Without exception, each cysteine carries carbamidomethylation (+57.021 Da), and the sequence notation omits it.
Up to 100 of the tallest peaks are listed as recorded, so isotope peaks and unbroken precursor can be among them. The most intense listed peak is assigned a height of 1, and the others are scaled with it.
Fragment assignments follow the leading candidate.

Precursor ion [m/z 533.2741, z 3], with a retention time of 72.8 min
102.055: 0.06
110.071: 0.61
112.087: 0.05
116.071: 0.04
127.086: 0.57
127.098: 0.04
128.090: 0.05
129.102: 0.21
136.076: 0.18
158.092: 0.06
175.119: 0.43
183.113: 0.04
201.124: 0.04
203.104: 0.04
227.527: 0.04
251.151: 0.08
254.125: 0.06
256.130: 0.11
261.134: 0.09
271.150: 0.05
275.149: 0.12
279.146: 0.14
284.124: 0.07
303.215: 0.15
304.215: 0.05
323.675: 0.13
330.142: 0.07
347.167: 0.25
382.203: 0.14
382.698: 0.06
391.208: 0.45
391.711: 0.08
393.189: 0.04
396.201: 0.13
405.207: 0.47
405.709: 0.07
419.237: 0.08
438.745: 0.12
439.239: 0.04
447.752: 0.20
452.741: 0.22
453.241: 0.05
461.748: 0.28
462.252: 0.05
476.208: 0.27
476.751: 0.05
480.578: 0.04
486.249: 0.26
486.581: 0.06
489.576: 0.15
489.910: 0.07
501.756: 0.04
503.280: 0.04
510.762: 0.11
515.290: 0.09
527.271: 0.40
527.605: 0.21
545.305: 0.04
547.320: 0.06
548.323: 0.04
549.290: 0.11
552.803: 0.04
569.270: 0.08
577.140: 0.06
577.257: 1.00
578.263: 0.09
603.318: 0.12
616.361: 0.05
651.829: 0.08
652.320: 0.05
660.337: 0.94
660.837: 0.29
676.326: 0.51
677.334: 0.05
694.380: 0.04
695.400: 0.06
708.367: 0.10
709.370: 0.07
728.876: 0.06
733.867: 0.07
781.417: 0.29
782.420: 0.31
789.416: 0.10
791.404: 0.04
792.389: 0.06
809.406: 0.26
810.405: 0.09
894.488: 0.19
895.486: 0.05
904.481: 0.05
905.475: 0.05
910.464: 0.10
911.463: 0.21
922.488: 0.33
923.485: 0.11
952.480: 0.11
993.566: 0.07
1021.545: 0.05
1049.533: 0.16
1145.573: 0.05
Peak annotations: y1 +R (175.119) | y3 +GD (347.167) | y4 +E (476.208) | y5 +T (577.257) | y6 +V (676.326) | y7 +L (789.416) | y8 +Y (952.480) | y9 +P (1049.533) | y10²⁺ +R (603.318) | y11²⁺ +N (660.337) | y12²⁺ +H (728.876) | y12³⁺ (486.249) | b2 +(+27.99)-IH (279.146) | b3 +N (393.189) | b4 +R (549.290) | b4²⁺ (275.149) | b5²⁺ +P (323.675) | b6 +Y (809.406) | b6²⁺ (405.207) | b7 +L (922.488) | b7²⁺ (461.748) | b8 +V (1021.545) | y1-NH3 (158.092) | y3-NH3 (330.142) | y11-NH3²⁺ (651.829) | b2-H2O (261.134) | b6-H2O (791.404) | b6-NH3 (792.389) | b6-H2O²⁺ (396.201) | b7-H2O (904.481) | b7-H2O²⁺ (452.741) | b9-H2O²⁺ (552.803) | a2 (251.151) | a8 (993.566) | prec-H2O³⁺ (527.271) | int. VT-H2O (183.113) | int. VT (201.124) | int. NR (271.150) | imm. E (102.055) | imm. H (110.071) | imm. R-NH3 (112.087) | imm. Y (136.076) | b6²⁺+i (405.709) | b7-H2O²⁺+i (453.241) | b7²⁺+i (462.252) | y12³⁺+i (486.581) | prec-H2O³⁺+i (527.605) | y5+i (578.263) | y11²⁺+i (660.837) | y6+i (677.334) | b6+i (810.405) | b7+i (923.485)
Best hit: (+27.99)-IHNRPYLVTEGDR (confidence 90%)
Formula: C69H108N22O22
Monoisotopic mass: 1596.8009 Da
Precursor mass error: -0.2 ppm
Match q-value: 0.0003
Protein match: Large ribosomal subunit protein bL21m (MRPL49, P40858)
Taxon: Saccharomyces cerevisiae
Order not shown by the fragments: G11-D12

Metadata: organism=Saccharomyces cerevisiae. The study asks how assembly of respiratory complex IV and ATP synthase (complex V) is coordinated in yeast mitochondria, identifying the protein Mra1 as a brake on complex IV assembly. Mitochondria from wild-type and knockout yeast were analysed by complexome profiling (blue-native gel slices) and by differential label-free proteomics of triplicate mitochondrial preparations. The enzyme used for digestion was trypsin. The peptides were measured on Orbitrap Exploris 480.